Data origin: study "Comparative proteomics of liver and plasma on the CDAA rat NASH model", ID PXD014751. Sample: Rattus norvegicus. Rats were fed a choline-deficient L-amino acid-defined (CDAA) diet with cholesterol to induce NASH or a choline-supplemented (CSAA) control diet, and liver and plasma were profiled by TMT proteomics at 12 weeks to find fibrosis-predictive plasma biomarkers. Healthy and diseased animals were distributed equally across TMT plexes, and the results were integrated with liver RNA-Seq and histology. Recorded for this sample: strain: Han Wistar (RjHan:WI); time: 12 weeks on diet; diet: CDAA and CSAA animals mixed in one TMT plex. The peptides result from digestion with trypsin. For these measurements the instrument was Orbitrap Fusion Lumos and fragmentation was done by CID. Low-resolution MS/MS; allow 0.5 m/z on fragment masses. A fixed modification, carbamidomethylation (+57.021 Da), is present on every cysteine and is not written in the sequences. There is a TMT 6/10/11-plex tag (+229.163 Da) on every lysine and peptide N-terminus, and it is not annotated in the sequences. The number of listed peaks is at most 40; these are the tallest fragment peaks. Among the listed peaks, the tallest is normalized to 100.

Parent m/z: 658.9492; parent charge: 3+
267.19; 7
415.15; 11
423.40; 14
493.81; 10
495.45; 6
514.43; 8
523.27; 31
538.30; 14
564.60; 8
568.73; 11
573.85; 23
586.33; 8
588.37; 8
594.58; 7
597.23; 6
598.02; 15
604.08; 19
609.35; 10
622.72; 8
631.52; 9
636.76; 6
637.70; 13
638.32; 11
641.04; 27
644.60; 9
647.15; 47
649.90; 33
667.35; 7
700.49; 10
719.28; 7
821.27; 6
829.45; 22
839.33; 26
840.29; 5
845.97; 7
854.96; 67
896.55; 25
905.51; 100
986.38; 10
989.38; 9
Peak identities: 267.19 = y2 +TF, 423.40 = y3 +R, 538.30 = y4 +D, 667.35 = y5 +E, 839.33 = y7 +GD, 986.38 = y8 +M(+15.99), 493.81 = y8^2, 573.85 = y9^2 +C, 638.32 = y10^2 +E, 586.33 = b3 +QID, 700.49 = b4 +N, 829.45 = b5 +E, 989.38 = b6 +C, 568.73 = b7^2 +M(+15.99), 597.23 = b8^2 +G, 719.28 = b10^2 +DE, 854.96 = b12^2 +DR, 905.51 = b13^2 +T, 821.27 = y7-H2O, 588.37 = b8-H2O^2, 845.97 = b12-H2O^2, 896.55 = b13-H2O^2, 840.29 = y7+i
Rank 1: QIDNECM(+15.99)GDEDRTF
Confidence in the match: confident
Calculated mass: 1973.8298 Da | Mass error: -2.0 ppm | Explained intensity: 61% | Bonds covered: 11 of 13 | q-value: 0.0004 | From protein: Apolipoprotein B-100 (Apob, Q7TMA5) | Protein positions: 461-474 | Protein's organism: Rattus norvegicus | Specificity: one end was not made by the enzyme | Order taken from the database: Q1-D3